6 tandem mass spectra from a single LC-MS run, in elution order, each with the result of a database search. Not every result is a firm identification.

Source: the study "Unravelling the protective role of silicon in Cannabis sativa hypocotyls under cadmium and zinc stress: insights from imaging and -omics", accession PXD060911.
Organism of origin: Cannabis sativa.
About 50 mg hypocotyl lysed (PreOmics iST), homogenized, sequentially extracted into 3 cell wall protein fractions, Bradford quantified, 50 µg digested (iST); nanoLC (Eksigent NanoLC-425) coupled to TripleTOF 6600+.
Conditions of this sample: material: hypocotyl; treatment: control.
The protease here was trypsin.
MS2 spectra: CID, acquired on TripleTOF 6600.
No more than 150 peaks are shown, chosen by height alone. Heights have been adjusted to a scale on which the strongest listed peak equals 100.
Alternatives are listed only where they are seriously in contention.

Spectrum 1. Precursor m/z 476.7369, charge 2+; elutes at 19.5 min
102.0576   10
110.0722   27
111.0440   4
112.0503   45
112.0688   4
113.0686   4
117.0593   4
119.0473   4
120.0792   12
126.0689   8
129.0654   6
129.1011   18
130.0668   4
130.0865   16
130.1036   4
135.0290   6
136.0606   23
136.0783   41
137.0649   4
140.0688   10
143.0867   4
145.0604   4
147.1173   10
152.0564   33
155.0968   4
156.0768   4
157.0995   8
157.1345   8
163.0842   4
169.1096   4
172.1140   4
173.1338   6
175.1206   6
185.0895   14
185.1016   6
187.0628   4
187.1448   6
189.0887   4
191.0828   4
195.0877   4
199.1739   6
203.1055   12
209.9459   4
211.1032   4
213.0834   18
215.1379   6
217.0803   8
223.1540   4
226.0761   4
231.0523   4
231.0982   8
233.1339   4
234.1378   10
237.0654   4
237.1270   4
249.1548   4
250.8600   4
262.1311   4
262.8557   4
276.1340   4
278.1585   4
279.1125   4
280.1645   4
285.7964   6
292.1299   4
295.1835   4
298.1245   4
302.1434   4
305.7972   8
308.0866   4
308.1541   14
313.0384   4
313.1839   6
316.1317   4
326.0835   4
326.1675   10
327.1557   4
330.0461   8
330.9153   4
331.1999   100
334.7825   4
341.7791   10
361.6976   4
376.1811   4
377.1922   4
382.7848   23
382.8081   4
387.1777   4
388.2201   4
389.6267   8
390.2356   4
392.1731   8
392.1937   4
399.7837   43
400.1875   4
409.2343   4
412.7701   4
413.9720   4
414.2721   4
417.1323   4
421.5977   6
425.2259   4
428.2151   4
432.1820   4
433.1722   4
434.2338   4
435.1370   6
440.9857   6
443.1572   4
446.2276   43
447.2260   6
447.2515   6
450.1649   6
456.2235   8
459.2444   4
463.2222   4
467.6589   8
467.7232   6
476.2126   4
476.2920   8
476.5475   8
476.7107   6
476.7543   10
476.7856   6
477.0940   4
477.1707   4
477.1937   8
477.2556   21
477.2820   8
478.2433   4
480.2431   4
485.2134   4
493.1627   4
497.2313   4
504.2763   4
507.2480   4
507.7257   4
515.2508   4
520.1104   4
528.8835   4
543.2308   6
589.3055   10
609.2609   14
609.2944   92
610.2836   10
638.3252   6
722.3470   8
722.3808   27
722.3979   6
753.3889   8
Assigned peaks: [(331.20, "y(3) +PSK"), (446.23, "y(4) +D"), (609.29, "y(5) +Y"), (722.38, "y(6) +I"), (361.70, "y(6)(2+)"), (231.10, "b(2) +ET"), (507.25, "b(4) +IY"), (130.09, "y(1)-NH3"), (313.18, "y(3)-H2O"), (428.22, "y(4)-H2O"), (213.08, "b(2)-H2O"), (326.17, "b(3)-H2O"), (102.06, "a(1)"), (203.11, "a(2)"), (467.72, "p-H2O(2+)"), (136.08, "imm. Y")]
Proposed sequence: ETIYDPSK (0.60)

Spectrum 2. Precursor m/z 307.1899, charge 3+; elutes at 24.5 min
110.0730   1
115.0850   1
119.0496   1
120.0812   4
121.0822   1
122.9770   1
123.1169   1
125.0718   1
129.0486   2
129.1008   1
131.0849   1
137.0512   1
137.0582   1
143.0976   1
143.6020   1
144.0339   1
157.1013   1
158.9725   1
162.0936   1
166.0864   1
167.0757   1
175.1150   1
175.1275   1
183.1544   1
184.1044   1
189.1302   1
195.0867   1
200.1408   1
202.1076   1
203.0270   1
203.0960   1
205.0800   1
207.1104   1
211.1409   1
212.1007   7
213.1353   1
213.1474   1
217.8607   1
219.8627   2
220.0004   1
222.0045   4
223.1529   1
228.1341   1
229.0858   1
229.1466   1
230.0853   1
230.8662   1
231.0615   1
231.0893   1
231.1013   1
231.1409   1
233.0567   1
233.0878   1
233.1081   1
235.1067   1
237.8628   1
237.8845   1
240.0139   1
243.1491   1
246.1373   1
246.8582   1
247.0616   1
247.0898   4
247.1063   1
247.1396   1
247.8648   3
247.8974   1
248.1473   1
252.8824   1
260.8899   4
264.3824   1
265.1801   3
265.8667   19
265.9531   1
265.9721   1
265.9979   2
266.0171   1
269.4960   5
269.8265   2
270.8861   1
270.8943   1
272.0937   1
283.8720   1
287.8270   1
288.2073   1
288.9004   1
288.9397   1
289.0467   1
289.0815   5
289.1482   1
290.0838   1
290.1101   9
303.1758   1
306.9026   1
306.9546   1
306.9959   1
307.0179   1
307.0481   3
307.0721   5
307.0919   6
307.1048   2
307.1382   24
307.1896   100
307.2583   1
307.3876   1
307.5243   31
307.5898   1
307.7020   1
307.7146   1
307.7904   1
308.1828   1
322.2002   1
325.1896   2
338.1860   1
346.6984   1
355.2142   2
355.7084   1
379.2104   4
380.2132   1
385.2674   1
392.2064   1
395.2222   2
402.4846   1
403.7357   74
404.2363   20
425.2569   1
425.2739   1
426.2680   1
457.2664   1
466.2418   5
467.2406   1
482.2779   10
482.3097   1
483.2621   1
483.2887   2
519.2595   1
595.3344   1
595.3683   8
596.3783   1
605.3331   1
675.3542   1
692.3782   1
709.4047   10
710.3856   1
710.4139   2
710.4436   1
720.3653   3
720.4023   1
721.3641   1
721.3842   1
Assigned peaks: [(288.21, "y(2) +LR"), (425.26, "y(3) +H"), (213.14, "y(3)(2+)"), (482.28, "y(4) +G"), (595.37, "y(5) +L"), (709.40, "y(6) +N"), (355.21, "y(6)(2+)"), (403.74, "y(7)(2+) +P"), (211.14, "b(2) +LP"), (325.19, "b(3) +N"), (692.38, "y(6)-NH3"), (346.70, "y(6)-NH3(2+)"), (395.22, "y(7)-NH3(2+)"), (307.19, "p(3+)"), (195.09, "int(GH)"), (200.14, "int(NL-CO)"), (228.13, "int(NL)"), (110.07, "imm. H"), (307.52, "p(3+)+i"), (404.24, "y(7)(2+)+i"), (710.41, "y(6)+i")]
Proposed sequence: LPNLGHLR (0.95)

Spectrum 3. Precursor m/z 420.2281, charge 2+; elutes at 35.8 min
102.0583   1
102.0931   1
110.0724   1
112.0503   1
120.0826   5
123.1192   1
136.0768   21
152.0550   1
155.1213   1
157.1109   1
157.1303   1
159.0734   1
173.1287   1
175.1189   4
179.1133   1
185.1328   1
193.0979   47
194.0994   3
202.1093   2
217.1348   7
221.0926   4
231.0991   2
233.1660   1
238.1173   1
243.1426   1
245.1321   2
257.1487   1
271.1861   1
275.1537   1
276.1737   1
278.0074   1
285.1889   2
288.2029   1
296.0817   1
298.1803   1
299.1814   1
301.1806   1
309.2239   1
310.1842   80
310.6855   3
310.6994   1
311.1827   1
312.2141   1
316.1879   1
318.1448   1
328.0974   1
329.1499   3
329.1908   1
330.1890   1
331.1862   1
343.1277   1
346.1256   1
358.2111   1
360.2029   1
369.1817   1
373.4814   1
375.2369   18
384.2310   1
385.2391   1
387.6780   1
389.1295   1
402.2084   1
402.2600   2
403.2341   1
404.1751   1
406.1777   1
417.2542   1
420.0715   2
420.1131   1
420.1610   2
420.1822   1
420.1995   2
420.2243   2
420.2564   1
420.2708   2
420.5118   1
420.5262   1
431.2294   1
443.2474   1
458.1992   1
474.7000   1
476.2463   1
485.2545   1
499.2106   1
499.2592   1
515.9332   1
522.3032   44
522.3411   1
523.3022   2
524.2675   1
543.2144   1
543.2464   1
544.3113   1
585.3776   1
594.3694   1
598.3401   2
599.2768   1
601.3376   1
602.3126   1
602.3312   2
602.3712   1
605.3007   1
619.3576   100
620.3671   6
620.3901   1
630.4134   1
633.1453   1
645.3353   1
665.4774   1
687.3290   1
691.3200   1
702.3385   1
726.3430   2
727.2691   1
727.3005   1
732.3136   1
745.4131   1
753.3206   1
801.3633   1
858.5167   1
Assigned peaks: [(175.12, "y(1) +R"), (288.20, "y(2) +L"), (375.24, "y(3) +S"), (522.30, "y(4) +F"), (619.36, "y(5) +P"), (310.18, "y(5)(2+)"), (221.09, "b(2) +GY"), (318.14, "b(3) +P"), (358.21, "y(3)-NH3"), (601.34, "y(5)-H2O"), (602.33, "y(5)-NH3"), (301.18, "y(5)-H2O(2+)"), (193.10, "a(2)"), (420.22, "p(2+)"), (120.08, "imm. F"), (136.08, "imm. Y"), (194.10, "a(2)+i"), (310.69, "y(5)(2+)+i"), (523.30, "y(4)+i")]
Proposed sequence: GYPFSLR (0.90)

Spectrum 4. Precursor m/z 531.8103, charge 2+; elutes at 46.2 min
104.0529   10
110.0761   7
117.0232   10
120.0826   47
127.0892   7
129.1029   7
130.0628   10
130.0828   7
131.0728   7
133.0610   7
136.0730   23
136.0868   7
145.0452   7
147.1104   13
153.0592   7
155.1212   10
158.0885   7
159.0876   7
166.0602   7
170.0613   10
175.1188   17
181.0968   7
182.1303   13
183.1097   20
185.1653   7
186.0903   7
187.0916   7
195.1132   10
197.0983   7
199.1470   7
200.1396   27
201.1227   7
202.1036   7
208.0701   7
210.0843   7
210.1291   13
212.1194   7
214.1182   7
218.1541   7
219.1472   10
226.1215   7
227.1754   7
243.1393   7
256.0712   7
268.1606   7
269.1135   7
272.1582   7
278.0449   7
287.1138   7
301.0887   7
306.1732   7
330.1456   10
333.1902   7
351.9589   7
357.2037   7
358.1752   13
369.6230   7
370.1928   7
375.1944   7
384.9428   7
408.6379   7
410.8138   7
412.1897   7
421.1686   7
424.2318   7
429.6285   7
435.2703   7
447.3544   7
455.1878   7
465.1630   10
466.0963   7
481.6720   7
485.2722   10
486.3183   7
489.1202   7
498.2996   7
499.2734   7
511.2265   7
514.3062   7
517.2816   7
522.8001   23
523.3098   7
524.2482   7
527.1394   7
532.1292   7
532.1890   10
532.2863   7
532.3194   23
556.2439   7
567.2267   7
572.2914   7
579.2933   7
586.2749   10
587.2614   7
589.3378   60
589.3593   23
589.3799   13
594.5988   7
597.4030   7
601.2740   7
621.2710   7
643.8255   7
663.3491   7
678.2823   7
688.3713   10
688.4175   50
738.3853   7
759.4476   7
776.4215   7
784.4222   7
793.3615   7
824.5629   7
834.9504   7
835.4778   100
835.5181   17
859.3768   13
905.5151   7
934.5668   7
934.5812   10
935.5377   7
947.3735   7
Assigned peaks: [(175.12, "y(1) +R"), (435.27, "y(3) +FL"), (589.34, "y(5) +GP"), (688.42, "y(6) +V"), (835.48, "y(7) +F"), (375.19, "b(3) +QVF"), (358.18, "b(3)-NH3"), (200.14, "a(2)"), (522.80, "p-H2O(2+)"), (120.08, "imm. F")]
Proposed sequence: QVFVGPFLR (0.75)

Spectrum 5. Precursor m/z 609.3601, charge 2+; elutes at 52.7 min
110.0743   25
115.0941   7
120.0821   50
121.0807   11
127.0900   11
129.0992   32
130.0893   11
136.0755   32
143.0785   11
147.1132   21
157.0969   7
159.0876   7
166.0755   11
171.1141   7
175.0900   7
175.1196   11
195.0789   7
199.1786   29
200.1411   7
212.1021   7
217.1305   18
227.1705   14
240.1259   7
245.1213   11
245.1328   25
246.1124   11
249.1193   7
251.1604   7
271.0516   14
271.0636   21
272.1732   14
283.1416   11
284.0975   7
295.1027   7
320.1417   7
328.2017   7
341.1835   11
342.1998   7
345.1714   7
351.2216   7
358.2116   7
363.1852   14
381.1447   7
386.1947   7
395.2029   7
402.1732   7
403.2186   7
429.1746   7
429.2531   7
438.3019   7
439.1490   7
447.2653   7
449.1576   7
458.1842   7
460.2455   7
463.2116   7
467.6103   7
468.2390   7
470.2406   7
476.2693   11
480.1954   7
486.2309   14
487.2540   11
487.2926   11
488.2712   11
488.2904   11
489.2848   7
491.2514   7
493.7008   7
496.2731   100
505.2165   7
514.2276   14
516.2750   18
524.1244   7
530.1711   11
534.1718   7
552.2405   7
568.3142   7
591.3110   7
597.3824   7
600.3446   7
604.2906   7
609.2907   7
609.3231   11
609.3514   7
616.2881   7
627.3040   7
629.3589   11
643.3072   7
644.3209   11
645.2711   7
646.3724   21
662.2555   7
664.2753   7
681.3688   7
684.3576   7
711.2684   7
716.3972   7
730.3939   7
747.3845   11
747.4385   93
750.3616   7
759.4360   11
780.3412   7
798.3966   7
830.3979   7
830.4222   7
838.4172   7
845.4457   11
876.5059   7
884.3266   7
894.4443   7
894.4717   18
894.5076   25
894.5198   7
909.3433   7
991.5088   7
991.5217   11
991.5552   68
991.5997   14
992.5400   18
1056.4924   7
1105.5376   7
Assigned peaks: [(147.11, "y(1) +K"), (363.19, "y(3) +SE"), (476.27, "y(4) +L"), (646.37, "y(6) +GI"), (747.44, "y(7) +T"), (894.51, "y(8) +F"), (991.56, "y(9) +P"), (496.27, "y(9)(2+)"), (227.17, "b(2) +LI"), (629.36, "b(6)"), (345.17, "y(3)-H2O"), (730.39, "y(7)-NH3"), (199.18, "a(2)"), (600.34, "p-H2O(2+)"), (358.21, "int(IPF)"), (120.08, "imm. F")]
Proposed sequence: LIPFTGILSEK (0.95)

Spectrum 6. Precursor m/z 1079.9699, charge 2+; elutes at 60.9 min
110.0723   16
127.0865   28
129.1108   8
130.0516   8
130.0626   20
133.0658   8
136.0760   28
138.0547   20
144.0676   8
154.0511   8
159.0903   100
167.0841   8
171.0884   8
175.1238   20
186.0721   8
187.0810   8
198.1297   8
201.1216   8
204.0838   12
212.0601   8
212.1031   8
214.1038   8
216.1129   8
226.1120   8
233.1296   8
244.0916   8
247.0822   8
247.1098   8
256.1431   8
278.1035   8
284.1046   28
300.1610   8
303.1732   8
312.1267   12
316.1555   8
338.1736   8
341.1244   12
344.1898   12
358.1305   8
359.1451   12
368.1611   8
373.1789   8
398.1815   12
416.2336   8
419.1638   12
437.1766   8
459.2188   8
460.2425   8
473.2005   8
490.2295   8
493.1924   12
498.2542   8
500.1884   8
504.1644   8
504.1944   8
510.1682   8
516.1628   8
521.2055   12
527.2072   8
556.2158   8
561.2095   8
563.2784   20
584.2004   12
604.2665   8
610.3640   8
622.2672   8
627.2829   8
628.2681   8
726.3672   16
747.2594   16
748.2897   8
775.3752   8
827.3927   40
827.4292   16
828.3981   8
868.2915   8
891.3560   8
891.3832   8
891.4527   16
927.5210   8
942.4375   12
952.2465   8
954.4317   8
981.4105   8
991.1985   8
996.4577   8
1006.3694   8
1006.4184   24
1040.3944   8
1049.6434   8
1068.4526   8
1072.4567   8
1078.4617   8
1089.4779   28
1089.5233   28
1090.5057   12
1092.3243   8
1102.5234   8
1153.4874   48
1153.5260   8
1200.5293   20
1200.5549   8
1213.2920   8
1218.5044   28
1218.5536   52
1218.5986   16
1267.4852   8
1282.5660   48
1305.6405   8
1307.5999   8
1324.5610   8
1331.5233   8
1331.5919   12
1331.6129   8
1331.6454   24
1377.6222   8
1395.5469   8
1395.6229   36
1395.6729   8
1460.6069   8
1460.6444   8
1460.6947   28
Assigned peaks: [(627.28, "y(5)"), (891.38, "y(7) +TY"), (1282.57, "y(10) +EFD"), (1395.62, "y(11) +I"), (521.21, "b(4)"), (1006.42, "b(9)"), (1153.49, "b(10) +F"), (827.39, "y(7)-CH4SO"), (1331.61, "y(11)-CH4SO"), (1377.62, "y(11)-H2O"), (504.19, "b(4)-NH3"), (561.21, "b(5)-NH3"), (747.26, "b(7)-NH3"), (244.09, "int(GGE)"), (358.13, "int(NGGE)"), (493.19, "int(EFDT)"), (527.21, "int(FDTY)"), (129.11, "imm. R"), (136.08, "imm. Y"), (159.09, "imm. W"), (828.40, "y(7)-CH4SO+i")]
Proposed sequence: YGWNGGEIEFDTYFSM(+15.99)AR (0.70)